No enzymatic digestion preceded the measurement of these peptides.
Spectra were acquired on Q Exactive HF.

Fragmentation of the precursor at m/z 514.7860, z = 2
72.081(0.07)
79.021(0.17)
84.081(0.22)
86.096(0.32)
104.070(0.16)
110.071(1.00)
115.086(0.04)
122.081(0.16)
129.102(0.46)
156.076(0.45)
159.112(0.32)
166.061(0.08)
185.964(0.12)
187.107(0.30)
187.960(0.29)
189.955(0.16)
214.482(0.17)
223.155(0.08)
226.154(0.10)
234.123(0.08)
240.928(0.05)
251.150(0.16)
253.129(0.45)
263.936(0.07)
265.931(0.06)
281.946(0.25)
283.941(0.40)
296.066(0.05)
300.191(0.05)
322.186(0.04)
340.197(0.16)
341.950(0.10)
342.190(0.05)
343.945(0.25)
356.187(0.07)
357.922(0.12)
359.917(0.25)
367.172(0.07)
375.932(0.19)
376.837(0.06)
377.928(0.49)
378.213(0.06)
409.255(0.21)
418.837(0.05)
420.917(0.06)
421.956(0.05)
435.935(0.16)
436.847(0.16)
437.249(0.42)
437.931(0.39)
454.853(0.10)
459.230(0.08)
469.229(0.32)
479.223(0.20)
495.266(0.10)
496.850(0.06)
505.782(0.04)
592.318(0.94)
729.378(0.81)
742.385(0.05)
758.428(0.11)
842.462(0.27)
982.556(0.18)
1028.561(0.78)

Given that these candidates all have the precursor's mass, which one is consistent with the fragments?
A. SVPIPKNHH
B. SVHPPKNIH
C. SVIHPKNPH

Candidate C, SVIHPKNPH. Matching b and y ions: 4 for A, 4 for B and 10 for C.

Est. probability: 99%
Fragment ions: 156.076 [y1], 253.129 [y2], 367.172 [y3], 495.266 [y4], 592.318 [y5], 729.378 [y6], 842.462 [y7], 187.107 [b2], 300.191 [b3], 437.249 [b4], 758.428 [b7-H2O], 159.112 [a2], 409.255 [a4], 505.782 [p-H2O++], 1028.561 [p], 223.155 [int(IH-CO)], 226.154 [int(PK)], 251.150 [int(IH)], 340.197 [int(PKN)], 72.081 [imm V], 84.081 [imm K-NH3], 86.096 [imm L/I], 110.071 [imm H]